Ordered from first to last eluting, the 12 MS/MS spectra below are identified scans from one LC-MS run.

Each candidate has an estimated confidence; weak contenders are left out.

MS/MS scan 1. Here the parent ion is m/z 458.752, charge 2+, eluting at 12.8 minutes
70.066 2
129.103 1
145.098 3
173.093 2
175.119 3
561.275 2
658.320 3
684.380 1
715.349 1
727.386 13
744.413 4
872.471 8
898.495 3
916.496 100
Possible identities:
* TAPTRGSAR, 0.90
Modifications: none | Elemental formula: C36H65N15O13 | Calculated monoisotopic mass: 915.4886 Da | Backbone bonds with an ion: 2 of 8 | Taxon: Homo sapiens
Peak identities:
70.066	imm P
145.098	a(2)
173.093	b(2)
175.119	y(1)
727.386	y(7)-NH3
744.413	y(7)
916.496	prec

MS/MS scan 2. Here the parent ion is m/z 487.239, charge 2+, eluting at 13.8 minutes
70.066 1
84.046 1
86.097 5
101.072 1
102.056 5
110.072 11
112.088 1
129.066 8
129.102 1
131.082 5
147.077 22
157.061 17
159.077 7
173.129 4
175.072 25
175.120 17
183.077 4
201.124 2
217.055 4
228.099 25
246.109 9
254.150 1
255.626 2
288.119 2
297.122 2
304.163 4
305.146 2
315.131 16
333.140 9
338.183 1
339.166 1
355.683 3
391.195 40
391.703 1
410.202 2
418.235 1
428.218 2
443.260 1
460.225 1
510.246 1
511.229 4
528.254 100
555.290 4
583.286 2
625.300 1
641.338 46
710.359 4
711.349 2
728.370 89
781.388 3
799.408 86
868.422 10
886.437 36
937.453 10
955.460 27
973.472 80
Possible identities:
* SSASLHSER, 0.99
Modifications: none | Elemental formula: C38H64N14O16 | Calculated monoisotopic mass: 972.4625 Da | Backbone bonds with an ion: 8 of 8 | Taxon: Homo sapiens
Peak identities:
84.046	imm E-H2O
86.097	imm L/I
102.056	imm E
110.072	imm H
112.088	imm R-NH3
131.082	int. SA-CO
147.077	a(2)
157.061	b(2)-H2O
159.077	int. SA
173.129	int. SL-CO
175.072	b(2)
175.120	y(1)
201.124	int. SL
228.099	b(3)-H2O
246.109	b(3)
255.626	y(4)-H2O 2+
304.163	y(2)
305.146	a(4)
315.131	b(4)-H2O
333.140	b(4)
338.183	int. SLH
355.683	y(6)-H2O 2+
391.195	y(3)
428.218	b(5)-H2O
510.246	y(4)-H2O
511.229	y(4)-NH3
528.254	y(4)
555.290	a(6)
583.286	b(6)
641.338	y(5)
710.359	y(6)-H2O
711.349	y(6)-NH3
728.370	y(6)
799.408	y(7)
868.422	y(8)-H2O
886.437	y(8)
973.472	prec

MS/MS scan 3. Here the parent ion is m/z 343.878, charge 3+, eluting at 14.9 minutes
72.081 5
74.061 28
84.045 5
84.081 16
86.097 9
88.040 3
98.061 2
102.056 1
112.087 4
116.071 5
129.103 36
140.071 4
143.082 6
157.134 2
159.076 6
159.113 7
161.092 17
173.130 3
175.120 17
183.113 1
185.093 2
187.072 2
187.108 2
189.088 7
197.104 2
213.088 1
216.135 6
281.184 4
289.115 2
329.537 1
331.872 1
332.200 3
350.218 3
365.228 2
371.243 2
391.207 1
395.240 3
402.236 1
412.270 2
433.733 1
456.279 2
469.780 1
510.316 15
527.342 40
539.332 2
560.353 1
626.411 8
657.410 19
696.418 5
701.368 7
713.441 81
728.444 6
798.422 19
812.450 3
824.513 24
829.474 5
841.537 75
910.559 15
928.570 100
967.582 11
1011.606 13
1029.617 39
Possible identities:
* TSKSVPVRR, 0.99
Modifications: none | Elemental formula: C43H80N16O13 | Calculated monoisotopic mass: 1028.6091 Da | Backbone bonds with an ion: 6 of 8 | Taxon: Homo sapiens
Peak identities:
72.081	imm V
74.061	a(1)
84.081	imm K-NH3
112.087	imm R-NH3
159.113	int. SV-CO
161.092	a(2)
175.120	y(1)
187.108	int. SV
189.088	b(2)
216.135	int. SK
281.184	y(7) 3+
402.236	int. SKSV
412.270	y(7)-H2O 2+
456.279	y(8)-NH3 2+
510.316	y(4)-NH3
527.342	y(4)
626.411	y(5)
696.418	y(6)-NH3
713.441	y(6)
824.513	y(7)-NH3
841.537	y(7)
910.559	y(8)-H2O
928.570	y(8)
1029.617	prec

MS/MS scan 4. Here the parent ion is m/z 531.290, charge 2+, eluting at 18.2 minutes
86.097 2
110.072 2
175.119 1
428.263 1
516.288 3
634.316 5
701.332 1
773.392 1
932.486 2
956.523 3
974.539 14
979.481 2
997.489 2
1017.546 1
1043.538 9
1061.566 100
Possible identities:
* SALRPSTSRS, 0.90
Modifications: none | Elemental formula: C42H76N16O16 | Calculated monoisotopic mass: 1060.5625 Da | Backbone bonds with an ion: 3 of 9 | Taxon: Homo sapiens
Peak identities:
86.097	imm L/I
428.263	b(4)
634.316	y(6)
773.392	y(7)-NH3
956.523	b(9)
974.539	y(9)
1061.566	prec

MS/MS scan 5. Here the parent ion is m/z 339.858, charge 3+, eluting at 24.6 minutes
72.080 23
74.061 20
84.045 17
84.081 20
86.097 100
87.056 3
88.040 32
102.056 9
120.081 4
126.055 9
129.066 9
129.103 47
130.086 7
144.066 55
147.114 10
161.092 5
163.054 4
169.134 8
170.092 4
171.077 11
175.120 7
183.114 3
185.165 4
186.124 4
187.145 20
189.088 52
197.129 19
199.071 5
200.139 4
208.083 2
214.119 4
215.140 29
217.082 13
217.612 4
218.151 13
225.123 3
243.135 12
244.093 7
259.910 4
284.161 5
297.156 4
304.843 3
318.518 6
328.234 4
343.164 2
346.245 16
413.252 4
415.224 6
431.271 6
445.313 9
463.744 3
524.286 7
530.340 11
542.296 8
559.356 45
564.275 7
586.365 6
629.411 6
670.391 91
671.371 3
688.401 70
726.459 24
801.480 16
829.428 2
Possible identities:
* DTIENVKAK, 0.99
Modifications: none | Elemental formula: C43H76N12O16 | Calculated monoisotopic mass: 1016.5502 Da | Backbone bonds with an ion: 7 of 8
Peak identities:
72.080	imm V
74.061	y(1) 2+
84.045	imm E-H2O
84.081	imm K-NH3
86.097	imm L/I
87.056	imm N
88.040	a(1)
102.056	imm E
129.103	y(1)-H2O
130.086	y(1)-NH3
147.114	y(1)
186.124	int. NV-CO
187.145	int. TI-CO
189.088	a(2)
197.129	int. TI-H2O
199.071	b(2)-H2O
200.139	y(2)-H2O
214.119	int. NV
215.140	int. TI
217.082	b(2)
218.151	y(2)
225.123	int. IE-H2O
243.135	int. IE
244.093	int. EN
328.234	y(3)-H2O
343.164	int. ENV
346.245	y(3)
413.252	int. NVKA
445.313	y(4)
559.356	y(5)
670.391	y(6)-H2O
671.371	y(6)-NH3
688.401	y(6)
801.480	y(7)

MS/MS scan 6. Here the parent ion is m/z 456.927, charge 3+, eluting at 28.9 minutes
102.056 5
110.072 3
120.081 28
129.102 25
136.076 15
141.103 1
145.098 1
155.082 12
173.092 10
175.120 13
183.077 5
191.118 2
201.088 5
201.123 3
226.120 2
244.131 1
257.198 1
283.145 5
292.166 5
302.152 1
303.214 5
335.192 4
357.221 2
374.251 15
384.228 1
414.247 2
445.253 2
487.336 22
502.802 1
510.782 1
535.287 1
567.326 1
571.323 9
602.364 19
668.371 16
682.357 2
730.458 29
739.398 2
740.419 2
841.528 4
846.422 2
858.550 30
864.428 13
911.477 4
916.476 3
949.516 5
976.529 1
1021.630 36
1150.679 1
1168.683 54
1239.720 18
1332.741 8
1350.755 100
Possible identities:
* EAFYKKDLAKR, 0.99
Modifications: none | Elemental formula: C63H101N17O17 | Calculated monoisotopic mass: 1367.7561 Da | Backbone bonds with an ion: 9 of 10
Peak identities:
102.056	a(1)
120.081	imm F
136.076	imm Y
173.092	a(2)
175.120	y(1)
183.077	b(2)-H2O
201.088	b(2)
244.131	int. KD
257.198	int. KK
292.166	int. YK
303.214	y(2)
357.221	y(3)-NH3
374.251	y(3)
487.336	y(4)
502.802	y(8)-NH3 2+
535.287	int. YKKD
567.326	int. FYKK
602.364	y(5)
730.458	y(6)
841.528	y(7)-NH3
858.550	y(7)
864.428	b(7)-H2O
1150.679	y(9)-H2O
1168.683	y(9)
1239.720	y(10)

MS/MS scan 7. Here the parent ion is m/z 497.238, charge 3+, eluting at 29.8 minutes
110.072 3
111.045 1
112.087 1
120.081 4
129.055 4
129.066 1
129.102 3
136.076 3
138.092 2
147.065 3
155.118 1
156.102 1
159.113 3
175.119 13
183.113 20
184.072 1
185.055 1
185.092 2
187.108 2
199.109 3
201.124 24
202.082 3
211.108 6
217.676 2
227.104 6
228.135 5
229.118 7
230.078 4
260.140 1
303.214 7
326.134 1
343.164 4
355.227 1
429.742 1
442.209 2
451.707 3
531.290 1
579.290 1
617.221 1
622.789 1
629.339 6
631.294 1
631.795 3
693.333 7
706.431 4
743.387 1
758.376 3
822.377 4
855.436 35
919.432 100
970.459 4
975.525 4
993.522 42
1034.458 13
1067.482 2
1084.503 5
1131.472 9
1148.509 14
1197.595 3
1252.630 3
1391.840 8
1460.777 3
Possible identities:
* EVLNDPENM(ox)EKR, 0.99
Modifications: oxidation on M9 | Elemental formula: C60H100N18O24S | Calculated monoisotopic mass: 1488.6879 Da | Backbone bonds with an ion: 9 of 11 | Taxon: Homo sapiens
Peak identities:
112.087	imm R-NH3
175.119	y(1)
199.109	int. PE-CO
201.124	a(2)
202.082	int. ND-CO
211.108	b(2)-H2O
227.104	int. PE
228.135	int. LN
229.118	b(2)
230.078	int. ND
303.214	y(2)
343.164	int. LND
451.707	y(7)-NH3 2+
579.290	y(4)
617.221	int. PENM(ox)E
622.789	y(10)-NH3 2+
629.339	y(5)-CH4SO
631.294	y(10) 2+
693.333	y(5)
758.376	y(6)-CH4SO
822.377	y(6)
855.436	y(7)-CH4SO
919.432	y(7)
970.459	y(8)-CH4SO
1034.458	y(8)
1084.503	y(9)-CH4SO
1131.472	y(9)-NH3
1148.509	y(9)

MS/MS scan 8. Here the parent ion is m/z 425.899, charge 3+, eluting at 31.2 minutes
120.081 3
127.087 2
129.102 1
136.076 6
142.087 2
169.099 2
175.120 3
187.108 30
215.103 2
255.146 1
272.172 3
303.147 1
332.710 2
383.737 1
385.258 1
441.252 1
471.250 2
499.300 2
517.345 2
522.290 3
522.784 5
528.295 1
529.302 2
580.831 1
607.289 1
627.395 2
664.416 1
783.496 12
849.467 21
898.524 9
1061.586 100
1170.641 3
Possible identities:
* DVYDRKNIPR, 0.99
Modifications: none | Elemental formula: C55H90N18O17 | Calculated monoisotopic mass: 1274.6731 Da | Backbone bonds with an ion: 9 of 9 | Taxon: Homo sapiens
Peak identities:
136.076	imm Y
175.120	y(1)
187.108	a(2)
215.103	b(2)
255.146	y(2)-NH3
272.172	y(2)
383.737	y(6)-NH3 2+
385.258	y(3)
441.252	y(7)-NH3 2+
499.300	y(4)
522.290	y(8)-H2O 2+
522.784	y(8)-NH3 2+
580.831	y(9) 2+
627.395	y(5)
783.496	y(6)
898.524	y(7)
1061.586	y(8)

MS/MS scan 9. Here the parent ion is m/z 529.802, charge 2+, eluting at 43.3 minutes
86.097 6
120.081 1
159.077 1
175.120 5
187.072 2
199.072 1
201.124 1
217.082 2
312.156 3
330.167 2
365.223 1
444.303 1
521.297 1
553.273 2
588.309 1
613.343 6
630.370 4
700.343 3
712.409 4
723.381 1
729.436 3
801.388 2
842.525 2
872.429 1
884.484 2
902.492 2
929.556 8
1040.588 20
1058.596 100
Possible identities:
* ESIVGEIRR, 0.99
Modifications: none | Elemental formula: C44H79N15O15 | Calculated monoisotopic mass: 1057.5880 Da | Backbone bonds with an ion: 6 of 8 | Taxon: Homo sapiens
Peak identities:
86.097	imm L/I
175.120	y(1)
199.072	b(2)-H2O
217.082	b(2)
312.156	b(3)-H2O
330.167	b(3)
365.223	y(6) 2+
444.303	y(3)
613.343	y(5)-NH3
630.370	y(5)
712.409	y(6)-NH3
729.436	y(6)
842.525	y(7)
884.484	b(8)
929.556	y(8)
1058.596	prec

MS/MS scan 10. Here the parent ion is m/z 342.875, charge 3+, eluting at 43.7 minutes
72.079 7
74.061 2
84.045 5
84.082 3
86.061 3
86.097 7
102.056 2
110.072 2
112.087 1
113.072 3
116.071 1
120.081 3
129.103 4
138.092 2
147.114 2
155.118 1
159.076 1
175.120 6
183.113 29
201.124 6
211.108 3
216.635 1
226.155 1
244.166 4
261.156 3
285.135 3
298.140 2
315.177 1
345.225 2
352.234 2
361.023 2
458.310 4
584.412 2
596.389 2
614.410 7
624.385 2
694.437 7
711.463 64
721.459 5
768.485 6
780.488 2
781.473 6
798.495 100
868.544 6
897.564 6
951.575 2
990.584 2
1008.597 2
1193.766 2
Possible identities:
* GTFHVKLPK, 0.90
Modifications: none | Elemental formula: C49H79N13O11 | Calculated monoisotopic mass: 1025.6022 Da | Backbone bonds with an ion: 5 of 8
Peak identities:
72.079	imm V
74.061	y(1) 2+
84.082	imm K-NH3
86.097	imm L/I
110.072	imm H
120.081	imm F
129.103	y(1)-H2O
147.114	y(1)
159.076	b(2)
226.155	y(2)-H2O
244.166	y(2)
584.412	y(5)
721.459	y(6)
868.544	y(7)
951.575	y(8)-H2O

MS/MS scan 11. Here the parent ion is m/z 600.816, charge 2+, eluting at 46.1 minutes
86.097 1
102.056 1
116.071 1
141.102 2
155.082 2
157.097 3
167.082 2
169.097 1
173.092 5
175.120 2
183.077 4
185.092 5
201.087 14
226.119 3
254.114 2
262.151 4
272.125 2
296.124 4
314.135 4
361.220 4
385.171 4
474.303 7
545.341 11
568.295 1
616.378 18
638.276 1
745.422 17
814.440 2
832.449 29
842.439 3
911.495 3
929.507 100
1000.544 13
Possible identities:
* EAAPSEAALVSR, 0.99
Modifications: none | Elemental formula: C50H85N15O19 | Calculated monoisotopic mass: 1199.6146 Da | Backbone bonds with an ion: 10 of 11 | Taxon: Homo sapiens
Peak identities:
86.097	imm L/I
102.056	a(1)
141.102	int. AP-CO
157.097	int. PS-CO
167.082	int. PS-H2O
169.097	int. AP
173.092	a(2)
175.120	y(1)
183.077	b(2)-H2O
185.092	int. PS
201.087	b(2)
254.114	b(3)-H2O
262.151	y(2)
272.125	b(3)
296.124	int. PSE-H2O
314.135	int. PSE
361.220	y(3)
385.171	int. APSE
474.303	y(4)
545.341	y(5)
616.378	y(6)
638.276	b(7)-H2O
745.422	y(7)
814.440	y(8)-H2O
832.449	y(8)
911.495	y(9)-H2O
929.507	y(9)
1000.544	y(10)

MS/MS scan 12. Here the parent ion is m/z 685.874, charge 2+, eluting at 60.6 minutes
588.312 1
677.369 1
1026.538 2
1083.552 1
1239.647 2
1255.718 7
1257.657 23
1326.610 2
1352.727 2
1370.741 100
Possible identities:
* DVIGRIENGERL, 0.90
Modifications: none | Elemental formula: C57H99N19O20 | Calculated monoisotopic mass: 1369.7314 Da | Backbone bonds with an ion: 4 of 11 | Taxon: Homo sapiens
Peak identities:
588.312	y(5)
677.369	prec-NH3 2+
1026.538	y(9)-NH3
1083.552	b(10)
1239.647	b(11)
1255.718	y(11)
1370.741	prec

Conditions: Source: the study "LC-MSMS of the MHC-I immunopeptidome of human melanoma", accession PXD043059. The sample was sourced from Homo sapiens. The study maps the MHC class I immunopeptidome of human melanoma to identify tumor antigens for immunotherapy. HLA class I-bound peptides were immunopurified and sequenced by LC-MS/MS, and the peptides were identified against sample-specific databases built from RNA-sequencing. The deposited runs come from several melanoma samples (cell lines or tumor tissues), each injected once or twice, with no treatment groups. Conditions of this sample: extract: MHC class I immunoprecipitated peptides. The peptides were measured without protease digestion. The data come from orbitrap.